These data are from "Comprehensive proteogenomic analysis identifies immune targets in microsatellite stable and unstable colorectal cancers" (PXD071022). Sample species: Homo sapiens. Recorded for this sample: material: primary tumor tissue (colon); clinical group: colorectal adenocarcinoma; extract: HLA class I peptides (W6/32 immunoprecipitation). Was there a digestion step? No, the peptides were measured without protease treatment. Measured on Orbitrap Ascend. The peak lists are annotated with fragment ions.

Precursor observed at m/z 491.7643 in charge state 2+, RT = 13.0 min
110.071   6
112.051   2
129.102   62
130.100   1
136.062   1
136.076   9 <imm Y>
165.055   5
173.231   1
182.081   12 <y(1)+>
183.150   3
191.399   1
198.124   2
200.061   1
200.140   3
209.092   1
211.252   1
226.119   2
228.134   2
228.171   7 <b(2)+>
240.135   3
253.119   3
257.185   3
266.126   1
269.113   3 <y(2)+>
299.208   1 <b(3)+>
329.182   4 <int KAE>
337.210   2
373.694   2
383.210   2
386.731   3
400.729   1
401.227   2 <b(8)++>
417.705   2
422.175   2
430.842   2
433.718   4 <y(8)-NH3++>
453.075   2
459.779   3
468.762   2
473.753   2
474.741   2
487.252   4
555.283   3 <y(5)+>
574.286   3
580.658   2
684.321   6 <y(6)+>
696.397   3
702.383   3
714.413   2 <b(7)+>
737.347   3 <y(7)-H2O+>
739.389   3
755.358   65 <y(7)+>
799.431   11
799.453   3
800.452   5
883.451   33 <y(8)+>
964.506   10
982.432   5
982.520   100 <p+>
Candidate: VKAEKASSY
Estimated probability: 0.99
Other possibilities: none found
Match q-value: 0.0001 | Protein: Terminal uridylyltransferase 4 (TUT4, Q5TAX3) | Position in protein: 138-146 | Neutral mass: 981.514 Da | Order not fixed by the main ion series: K5-S7